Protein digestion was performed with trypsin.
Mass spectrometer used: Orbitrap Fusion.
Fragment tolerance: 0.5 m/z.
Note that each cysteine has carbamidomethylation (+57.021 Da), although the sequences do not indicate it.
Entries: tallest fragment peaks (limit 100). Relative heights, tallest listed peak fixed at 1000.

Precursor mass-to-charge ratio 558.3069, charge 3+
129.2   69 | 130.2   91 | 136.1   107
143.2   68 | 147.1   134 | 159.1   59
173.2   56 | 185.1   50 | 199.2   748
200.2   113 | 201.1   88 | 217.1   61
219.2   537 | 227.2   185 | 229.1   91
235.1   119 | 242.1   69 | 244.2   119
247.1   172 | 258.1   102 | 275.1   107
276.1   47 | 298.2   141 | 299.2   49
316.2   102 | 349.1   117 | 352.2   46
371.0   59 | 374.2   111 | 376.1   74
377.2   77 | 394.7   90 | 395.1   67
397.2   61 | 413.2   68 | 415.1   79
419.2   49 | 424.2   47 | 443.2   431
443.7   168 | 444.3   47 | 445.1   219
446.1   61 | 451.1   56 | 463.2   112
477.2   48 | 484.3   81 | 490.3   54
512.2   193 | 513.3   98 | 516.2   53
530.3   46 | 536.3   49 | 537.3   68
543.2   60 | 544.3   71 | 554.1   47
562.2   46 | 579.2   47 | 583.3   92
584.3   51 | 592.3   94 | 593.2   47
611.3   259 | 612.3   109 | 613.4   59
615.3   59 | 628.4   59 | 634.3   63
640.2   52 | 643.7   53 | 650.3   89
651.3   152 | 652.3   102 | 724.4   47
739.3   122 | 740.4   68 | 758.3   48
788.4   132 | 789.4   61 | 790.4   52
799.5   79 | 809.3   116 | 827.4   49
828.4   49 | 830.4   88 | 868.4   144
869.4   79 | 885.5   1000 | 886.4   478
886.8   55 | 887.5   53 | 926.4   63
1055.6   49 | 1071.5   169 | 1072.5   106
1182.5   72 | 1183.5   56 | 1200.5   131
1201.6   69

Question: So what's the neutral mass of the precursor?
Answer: 1671.899 Da, i.e. (m/z − 1.00728) × 3.

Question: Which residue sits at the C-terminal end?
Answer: The residue is lysine (K).

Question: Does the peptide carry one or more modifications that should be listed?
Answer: The answer is no.

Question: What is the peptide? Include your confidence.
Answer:
1. LIFVESVPHNYVQK (99%)

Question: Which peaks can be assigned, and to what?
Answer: y(1) = 147.1; y(2) = 275.1; y(4) = 537.3; y(5) = 651.3; y(6) = 788.4; y(9) = 1071.5; y(9)++ = 536.3; y(10) = 1200.5; b(2) = 227.2; b(9)++ = 512.2; y(2)-NH3 = 258.1; y(5)-NH3 = 634.3; y(7)-NH3 = 868.4; y(10)-H2O = 1182.5; a(2) = 199.2; y(3) or b(3) = 374.2; b(7)++ or y(6)++ = 394.7; y(7)++ or b(8)++ = 443.2; y(11)++ or b(11)++ = 650.3; b(8) or y(7) = 885.5; Y immonium = 136.1; y(6) isotope = 789.4; y(7)-NH3 isotope = 869.4; y(9) isotope = 1072.5; y(10)-H2O isotope = 1183.5; y(10) isotope = 1201.6

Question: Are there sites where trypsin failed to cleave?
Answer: No missed sites.